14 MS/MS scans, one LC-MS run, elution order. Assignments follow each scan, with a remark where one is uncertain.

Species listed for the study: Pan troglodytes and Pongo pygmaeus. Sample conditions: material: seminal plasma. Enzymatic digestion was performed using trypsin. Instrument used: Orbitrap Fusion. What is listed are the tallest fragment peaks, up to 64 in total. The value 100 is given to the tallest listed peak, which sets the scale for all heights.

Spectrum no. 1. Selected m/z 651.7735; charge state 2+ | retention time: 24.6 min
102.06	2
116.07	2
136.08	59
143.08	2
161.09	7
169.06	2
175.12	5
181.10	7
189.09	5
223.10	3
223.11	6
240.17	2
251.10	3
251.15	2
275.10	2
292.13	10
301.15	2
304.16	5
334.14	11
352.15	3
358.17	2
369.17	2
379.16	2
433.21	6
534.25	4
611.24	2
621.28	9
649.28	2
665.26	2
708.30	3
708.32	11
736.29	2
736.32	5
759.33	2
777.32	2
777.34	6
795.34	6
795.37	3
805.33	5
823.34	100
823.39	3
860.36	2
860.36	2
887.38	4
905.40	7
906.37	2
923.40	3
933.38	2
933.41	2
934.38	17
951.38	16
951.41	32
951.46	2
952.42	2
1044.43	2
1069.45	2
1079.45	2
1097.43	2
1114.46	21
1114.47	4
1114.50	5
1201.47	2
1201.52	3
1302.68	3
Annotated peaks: 175.12: y1+; 304.16: y2+; 433.21: y3+; 534.25: y4+; 621.28: y5+; 708.32: y6+; 823.34: y7+; 951.41: y8+; 1114.46: y9+; 1201.52: y10+; 189.09: b2+; 352.15: b3+; 805.33: y7-H2O+; 933.38: y8-H2O+; 934.38: y8-NH3+; 1097.43: y9-NH3+; 334.14: b3-H2O+; 161.09: a2+; 223.11: int. SY-CO; 251.10: int. SY; 292.13: int. YQ; 102.06: imm E; 136.08: imm Y
Putative peptide: TSYQS(fo)SSTEER (0.55); alternatively TSYQSS(fo)STEER (0.25); alternatively TSYQSSS(fo)TEER (0.10)

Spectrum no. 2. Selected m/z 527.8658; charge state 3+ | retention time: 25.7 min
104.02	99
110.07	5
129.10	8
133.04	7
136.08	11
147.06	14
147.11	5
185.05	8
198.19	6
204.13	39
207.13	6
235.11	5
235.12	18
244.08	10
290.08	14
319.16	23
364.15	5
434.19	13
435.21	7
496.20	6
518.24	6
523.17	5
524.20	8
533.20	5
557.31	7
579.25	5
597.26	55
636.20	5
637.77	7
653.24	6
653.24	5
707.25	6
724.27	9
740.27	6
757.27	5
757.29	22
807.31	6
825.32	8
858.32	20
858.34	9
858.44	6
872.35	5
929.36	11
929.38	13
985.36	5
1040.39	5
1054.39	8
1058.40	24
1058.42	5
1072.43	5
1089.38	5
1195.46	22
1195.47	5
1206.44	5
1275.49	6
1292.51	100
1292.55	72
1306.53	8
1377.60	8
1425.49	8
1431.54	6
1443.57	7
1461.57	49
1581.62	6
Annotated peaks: nothing assigned
Putative peptide: unidentified

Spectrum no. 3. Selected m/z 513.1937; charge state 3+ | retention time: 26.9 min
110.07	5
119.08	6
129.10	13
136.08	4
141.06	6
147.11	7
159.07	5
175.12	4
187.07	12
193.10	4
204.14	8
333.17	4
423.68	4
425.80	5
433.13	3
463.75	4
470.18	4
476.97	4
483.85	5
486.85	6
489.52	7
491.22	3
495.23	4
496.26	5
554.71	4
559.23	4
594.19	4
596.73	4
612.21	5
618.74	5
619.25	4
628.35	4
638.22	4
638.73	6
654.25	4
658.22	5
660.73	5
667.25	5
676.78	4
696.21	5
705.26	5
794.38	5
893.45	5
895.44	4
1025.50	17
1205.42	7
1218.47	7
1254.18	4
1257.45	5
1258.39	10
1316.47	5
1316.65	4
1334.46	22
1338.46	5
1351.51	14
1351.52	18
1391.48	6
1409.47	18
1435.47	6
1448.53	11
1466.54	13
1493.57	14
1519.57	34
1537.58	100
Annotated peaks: 147.11: y1+; 204.14: y2+; 333.17: y3+; 618.74: y10++; 1351.52: y11+; 1466.54: y12+; 489.52: y12+++; 187.07: b2+; 559.23: b5+; 1205.42: b10+; 1334.46: b11+; 1391.48: b12+; 129.10: y1-H2O+; 1218.47: y10-H2O+; 667.25: y11-H2O++; 1448.53: y12-H2O+; 594.19: b10-H2O++; 1316.47: b11-H2O+; 159.07: a2+; 1537.58: parent+
Putative peptide: ADDKETC(cam)FAEEGK with a calcium ion in place of two protons (+37.947 Da) (unlocalised) (0.90)

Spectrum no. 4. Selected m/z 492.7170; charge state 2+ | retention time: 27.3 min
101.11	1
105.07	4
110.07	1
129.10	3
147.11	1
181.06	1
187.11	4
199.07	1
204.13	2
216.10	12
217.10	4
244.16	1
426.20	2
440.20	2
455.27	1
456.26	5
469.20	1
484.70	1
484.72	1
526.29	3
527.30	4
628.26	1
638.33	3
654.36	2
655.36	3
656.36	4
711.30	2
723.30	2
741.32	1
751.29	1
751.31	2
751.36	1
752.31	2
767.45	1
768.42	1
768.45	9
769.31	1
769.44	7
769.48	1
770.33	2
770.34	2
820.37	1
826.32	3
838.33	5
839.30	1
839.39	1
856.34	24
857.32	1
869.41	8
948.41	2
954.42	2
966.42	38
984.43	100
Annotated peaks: 147.11: y1+; 628.26: y6+; 770.34: y8+; 869.41: y9+; 751.29: b8+; 838.33: b9+; 129.10: y1-H2O+; 426.20: y9-H2O++; 187.11: a2+; 723.30: a8+; 984.43: parent+; 101.11: imm K
Putative peptide: DVAAEAGVSK + a potassium ion in place of a proton (+37.956 Da) (site open) (0.40); alternatively other (0.60)

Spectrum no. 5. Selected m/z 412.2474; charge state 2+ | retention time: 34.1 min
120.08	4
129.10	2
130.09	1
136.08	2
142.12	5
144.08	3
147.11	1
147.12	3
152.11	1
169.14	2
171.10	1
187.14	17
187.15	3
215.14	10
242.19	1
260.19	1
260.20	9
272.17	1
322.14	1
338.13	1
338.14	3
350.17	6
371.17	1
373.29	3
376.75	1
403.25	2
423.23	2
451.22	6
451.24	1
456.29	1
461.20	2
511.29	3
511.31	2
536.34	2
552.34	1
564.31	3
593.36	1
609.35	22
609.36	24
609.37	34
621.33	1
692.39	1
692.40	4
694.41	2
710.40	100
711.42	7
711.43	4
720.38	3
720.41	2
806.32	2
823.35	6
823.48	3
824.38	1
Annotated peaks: 260.20: y2+; 609.36: y5+; 710.40: y6+; 215.14: b2+; 564.31: b5+; 692.40: b6+; 242.19: y2-H2O+; 187.14: a2+; 403.25: parent-H2O++; 120.08: imm F
Putative peptide: ITTTFKL (0.80); alternatively other (0.20)

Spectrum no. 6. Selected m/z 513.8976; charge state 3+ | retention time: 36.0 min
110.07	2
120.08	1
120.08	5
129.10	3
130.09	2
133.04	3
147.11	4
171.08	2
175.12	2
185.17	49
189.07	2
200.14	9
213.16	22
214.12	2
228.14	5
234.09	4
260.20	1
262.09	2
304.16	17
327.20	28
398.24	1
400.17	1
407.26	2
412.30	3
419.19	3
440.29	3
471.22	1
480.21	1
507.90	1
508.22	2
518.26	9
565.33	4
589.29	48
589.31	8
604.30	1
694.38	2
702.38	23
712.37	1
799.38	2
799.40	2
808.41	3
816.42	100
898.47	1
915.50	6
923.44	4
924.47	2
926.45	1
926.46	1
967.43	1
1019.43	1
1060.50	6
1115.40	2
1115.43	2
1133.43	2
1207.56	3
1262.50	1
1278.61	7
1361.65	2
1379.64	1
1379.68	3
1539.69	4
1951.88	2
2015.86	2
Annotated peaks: 147.11: y1+; 407.26: y3+; 565.33: y5+; 694.38: y6+; 808.41: y7+; 923.44: y8+; 1060.50: y9+; 1207.56: y10+; 1278.61: y11+; 1379.64: y12+; 262.09: b2+; 1133.43: b10+; 129.10: y1-H2O+; 130.09: y1-NH3+; 1361.65: y12-H2O+; 1115.43: b10-H2O+; 1262.50: b11-H2O+; 133.04: a1+; 234.09: a2+; 507.90: parent-H2O+++; 508.22: parent-NH3+++; 1539.69: parent+; 110.07: imm H; 120.08: imm F
Putative peptide: C(cam)TAFHDNEGTFLK (0.90)
Modified residues: carbamidomethylation on C1
Theoretical neutral mass: 1538.6824 Da
Mass error: -7.4 ppm
Backbone bonds with an ion: 10 of 12

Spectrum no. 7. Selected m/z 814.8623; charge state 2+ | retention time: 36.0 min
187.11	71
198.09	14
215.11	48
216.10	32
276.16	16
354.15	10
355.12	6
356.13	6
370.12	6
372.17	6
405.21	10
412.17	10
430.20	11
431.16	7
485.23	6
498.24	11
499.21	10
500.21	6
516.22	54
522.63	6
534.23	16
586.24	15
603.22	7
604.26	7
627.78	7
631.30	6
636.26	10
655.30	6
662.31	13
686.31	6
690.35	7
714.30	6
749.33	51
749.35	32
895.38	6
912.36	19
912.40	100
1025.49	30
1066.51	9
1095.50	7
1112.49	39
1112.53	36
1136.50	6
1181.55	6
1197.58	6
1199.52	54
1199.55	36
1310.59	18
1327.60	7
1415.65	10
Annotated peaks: 276.16: y2+; 405.21: y3+; 662.31: y5+; 749.33: y6+; 912.40: y7+; 1025.49: y8+; 1112.53: y9+; 1199.55: y10+; 1327.60: y11+; 215.11: b2+; 430.20: b4+; 604.26: b6+; 1095.50: b10+; 895.38: y7-NH3+; 1181.55: y10-H2O+; 1310.59: y11-NH3+; 655.30: y11-H2O++; 499.21: b5-H2O+; 500.21: b5-NH3+; 586.24: b6-H2O+; 187.11: a2+; 198.09: int. SQ-H2O; 216.10: int. SQ
Putative peptide: DVSQSSIYSQT(fo)EEK (0.75); alternatively DVSQSSIYS(fo)QTEEK (0.10)

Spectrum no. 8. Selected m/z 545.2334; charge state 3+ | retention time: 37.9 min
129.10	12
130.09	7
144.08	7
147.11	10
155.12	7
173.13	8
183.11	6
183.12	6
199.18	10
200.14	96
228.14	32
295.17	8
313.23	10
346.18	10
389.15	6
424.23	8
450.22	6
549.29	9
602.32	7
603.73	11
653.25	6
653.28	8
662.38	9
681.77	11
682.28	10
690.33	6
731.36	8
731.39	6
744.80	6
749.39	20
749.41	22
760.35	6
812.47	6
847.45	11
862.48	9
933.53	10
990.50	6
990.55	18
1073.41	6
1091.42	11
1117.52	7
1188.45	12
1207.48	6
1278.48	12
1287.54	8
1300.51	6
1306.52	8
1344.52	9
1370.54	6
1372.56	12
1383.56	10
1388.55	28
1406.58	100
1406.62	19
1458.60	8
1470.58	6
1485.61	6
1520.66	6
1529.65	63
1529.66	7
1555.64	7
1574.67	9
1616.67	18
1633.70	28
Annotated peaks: nothing assigned
Putative peptide: no confident match

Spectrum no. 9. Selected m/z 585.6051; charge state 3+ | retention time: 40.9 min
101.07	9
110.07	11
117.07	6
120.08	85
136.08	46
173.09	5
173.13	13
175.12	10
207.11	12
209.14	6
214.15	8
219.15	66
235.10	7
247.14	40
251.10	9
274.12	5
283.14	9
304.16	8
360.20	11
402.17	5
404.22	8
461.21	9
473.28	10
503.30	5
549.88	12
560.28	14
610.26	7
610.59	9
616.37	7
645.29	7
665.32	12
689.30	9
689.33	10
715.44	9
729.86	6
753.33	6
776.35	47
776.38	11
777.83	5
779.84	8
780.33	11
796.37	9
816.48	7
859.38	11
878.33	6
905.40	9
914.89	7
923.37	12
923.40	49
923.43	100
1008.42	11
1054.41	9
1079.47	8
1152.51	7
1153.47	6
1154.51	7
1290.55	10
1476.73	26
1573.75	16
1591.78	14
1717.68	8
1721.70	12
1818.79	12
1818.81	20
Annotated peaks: 175.12: y1+; 404.22: y3+; 503.30: y4+; 616.37: y5+; 715.44: y6+; 1476.73: y12+; 1591.78: y13+; 796.37: y13++; 729.86: y12-H2O++; 1573.75: y13-H2O+; 251.10: a2+; 110.07: imm H; 120.08: imm F; 136.08: imm Y
Putative peptide: YS(fo)FC(cam)TDHTVLVQTR (0.20); alternatively YSFC(cam)TDHT(fo)VLVQTR (0.15); alternatively YSFC(cam)T(fo)DHTVLVQTR (0.15); alternatively other (0.50)

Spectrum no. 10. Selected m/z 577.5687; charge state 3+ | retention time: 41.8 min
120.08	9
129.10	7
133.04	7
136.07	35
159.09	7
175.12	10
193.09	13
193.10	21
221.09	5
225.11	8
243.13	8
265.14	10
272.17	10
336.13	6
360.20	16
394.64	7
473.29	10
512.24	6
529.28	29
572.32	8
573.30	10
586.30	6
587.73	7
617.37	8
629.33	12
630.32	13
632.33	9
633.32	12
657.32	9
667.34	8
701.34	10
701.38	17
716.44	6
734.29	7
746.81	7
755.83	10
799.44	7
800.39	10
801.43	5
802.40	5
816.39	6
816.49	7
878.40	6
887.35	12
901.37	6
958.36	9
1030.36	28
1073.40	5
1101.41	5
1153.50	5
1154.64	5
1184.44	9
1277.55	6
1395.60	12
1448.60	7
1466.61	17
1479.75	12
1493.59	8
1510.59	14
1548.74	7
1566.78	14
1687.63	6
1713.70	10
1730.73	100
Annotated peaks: 175.12: y1+; 529.28: y4+; 265.14: y4++; 630.32: y5+; 1395.60: y12+; 755.83: y13++; 221.09: b2+; 1030.36: b9+; 1101.41: b10+; 512.24: y4-NH3+; 1493.59: y13-NH3+; 746.81: y13-H2O++; 1184.44: b11-H2O+; 193.10: a2+; 1073.40: a10+; 136.07: imm Y; 159.09: imm W
Putative peptide: GYDGWQAVDATPQER and a calcium ion in place of two protons (+37.947 Da), position not fixed by the fragments (0.40); alternatively other (0.60)

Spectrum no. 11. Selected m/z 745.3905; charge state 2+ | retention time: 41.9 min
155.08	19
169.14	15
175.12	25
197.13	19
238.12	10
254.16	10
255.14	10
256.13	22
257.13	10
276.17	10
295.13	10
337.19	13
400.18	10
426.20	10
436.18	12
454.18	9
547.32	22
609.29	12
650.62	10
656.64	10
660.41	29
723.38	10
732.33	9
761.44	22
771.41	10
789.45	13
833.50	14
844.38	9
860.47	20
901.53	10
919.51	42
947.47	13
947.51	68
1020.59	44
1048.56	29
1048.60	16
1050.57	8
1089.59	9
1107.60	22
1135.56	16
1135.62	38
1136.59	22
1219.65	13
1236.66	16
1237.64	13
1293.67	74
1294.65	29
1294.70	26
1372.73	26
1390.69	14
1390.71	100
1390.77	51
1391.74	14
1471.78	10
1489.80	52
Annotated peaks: 175.12: y1+; 276.17: y2+; 547.32: y5+; 660.41: y6+; 789.45: y7+; 860.47: y8+; 947.51: y9+; 1048.56: y10+; 1236.66: y12+; 1293.67: y13+; 1390.71: y14+; 197.13: b2+; 1372.73: y14-H2O+; 337.19: b4-H2O+; 169.14: a2+; 1489.80: parent+; 155.08: int. PG; 238.12: int. PGT-H2O; 256.13: int. PGT
Putative peptide: VPGTSTSAT(fo)LTGLTR (0.60); alternatively VPGTSTS(fo)ATLTGLTR (0.30)

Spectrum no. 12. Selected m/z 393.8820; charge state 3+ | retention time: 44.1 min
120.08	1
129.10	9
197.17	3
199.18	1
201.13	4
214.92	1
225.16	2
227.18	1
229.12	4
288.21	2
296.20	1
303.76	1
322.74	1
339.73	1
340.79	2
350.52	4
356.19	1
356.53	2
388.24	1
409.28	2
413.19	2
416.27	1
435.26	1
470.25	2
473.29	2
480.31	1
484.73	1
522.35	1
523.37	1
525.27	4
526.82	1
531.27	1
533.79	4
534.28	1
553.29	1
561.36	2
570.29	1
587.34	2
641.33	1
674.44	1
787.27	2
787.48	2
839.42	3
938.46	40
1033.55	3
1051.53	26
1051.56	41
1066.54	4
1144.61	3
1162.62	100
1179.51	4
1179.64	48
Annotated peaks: nothing assigned
Putative peptide: none found

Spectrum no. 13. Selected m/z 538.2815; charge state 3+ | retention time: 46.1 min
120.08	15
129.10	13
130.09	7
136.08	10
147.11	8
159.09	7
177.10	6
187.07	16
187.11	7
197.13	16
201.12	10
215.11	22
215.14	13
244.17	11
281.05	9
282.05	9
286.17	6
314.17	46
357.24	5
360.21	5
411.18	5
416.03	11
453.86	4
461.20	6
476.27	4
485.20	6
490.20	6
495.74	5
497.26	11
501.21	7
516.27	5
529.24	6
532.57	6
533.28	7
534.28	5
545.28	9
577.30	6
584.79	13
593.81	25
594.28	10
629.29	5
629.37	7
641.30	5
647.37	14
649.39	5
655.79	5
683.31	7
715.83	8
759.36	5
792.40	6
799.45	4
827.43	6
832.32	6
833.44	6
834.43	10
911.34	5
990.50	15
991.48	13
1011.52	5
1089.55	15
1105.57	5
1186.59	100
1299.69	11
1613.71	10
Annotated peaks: 360.21: y3+; 497.26: y4+; 990.50: y9+; 495.74: y9++; 1089.55: y10+; 545.28: y10++; 1186.59: y11+; 593.81: y11++; 1299.69: y12+; 215.11: b2+; 314.17: b3+; 584.79: y11-H2O++; 187.11: a2+; 286.17: a3+
Putative peptide: VDVIPVN(-nh3)LPGEHGQR (0.70); alternatively other (0.30)

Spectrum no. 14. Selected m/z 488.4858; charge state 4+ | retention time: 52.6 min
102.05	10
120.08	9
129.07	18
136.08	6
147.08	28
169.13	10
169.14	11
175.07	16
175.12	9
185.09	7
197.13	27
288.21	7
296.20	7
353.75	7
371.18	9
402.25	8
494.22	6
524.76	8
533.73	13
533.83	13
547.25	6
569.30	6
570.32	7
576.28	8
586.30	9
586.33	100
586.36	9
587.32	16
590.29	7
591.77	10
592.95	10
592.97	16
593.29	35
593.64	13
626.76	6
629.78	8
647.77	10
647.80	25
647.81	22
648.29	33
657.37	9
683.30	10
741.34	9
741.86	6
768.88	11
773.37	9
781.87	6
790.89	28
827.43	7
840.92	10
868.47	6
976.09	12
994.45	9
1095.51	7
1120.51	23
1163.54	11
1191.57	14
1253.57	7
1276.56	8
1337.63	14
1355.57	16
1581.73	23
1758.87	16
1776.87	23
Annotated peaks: 175.12: y1+; 288.21: y2+; 402.25: y3+; 586.33: y5+; 657.37: y6+; 994.45: y9+; 1095.51: y10+; 591.77: y11++; 1253.57: y12+; 741.34: y14++; 790.89: y15++; 1776.87: y17+; 175.07: b2+; 569.30: y5-NH3+; 781.87: y15-H2O++; 1758.87: y17-H2O+; 1276.56: b13-H2O+; 147.08: a2+
Putative peptide: SSPVVIDASTAIDAPSNLR plus a calcium ion in place of two protons (+37.947 Da), site not determined (0.90)